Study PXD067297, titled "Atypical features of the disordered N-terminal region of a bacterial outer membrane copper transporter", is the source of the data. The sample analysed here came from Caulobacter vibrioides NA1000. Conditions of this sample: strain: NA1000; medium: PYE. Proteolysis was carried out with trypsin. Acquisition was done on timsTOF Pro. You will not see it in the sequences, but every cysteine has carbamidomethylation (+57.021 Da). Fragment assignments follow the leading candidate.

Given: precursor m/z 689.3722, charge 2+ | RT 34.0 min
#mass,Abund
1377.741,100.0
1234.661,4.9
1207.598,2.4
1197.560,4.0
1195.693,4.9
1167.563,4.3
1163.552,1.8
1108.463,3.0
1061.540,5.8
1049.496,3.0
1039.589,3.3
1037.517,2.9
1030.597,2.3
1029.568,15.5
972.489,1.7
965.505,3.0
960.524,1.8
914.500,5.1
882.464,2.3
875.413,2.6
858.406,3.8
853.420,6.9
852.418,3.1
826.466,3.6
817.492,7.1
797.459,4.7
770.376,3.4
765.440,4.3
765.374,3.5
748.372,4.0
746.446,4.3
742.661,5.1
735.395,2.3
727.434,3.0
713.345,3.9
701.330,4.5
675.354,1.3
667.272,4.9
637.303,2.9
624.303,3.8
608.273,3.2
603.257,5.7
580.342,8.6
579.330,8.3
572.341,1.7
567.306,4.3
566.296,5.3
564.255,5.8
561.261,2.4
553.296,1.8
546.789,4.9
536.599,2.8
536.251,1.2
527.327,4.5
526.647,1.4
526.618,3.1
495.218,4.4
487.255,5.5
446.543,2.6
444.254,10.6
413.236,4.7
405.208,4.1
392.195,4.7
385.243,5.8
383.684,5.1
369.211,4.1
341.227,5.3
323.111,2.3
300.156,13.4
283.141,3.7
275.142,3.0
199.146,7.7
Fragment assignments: b3 300.156 | y4 444.254 | y10-NH3 1061.540 | a4 385.243 | b4 413.236 | y7-NH3 748.372 | y7 765.374 | y8 852.418 | y9 965.505
ID: AVEILSASYPATR 90%
Intensity explained: 13%
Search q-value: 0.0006
Protein's organism: Caulobacter vibrioides
Observed mass: 1376.730 Da
Stretches of unproven order: A1-E3, A7-Y9, P10-R13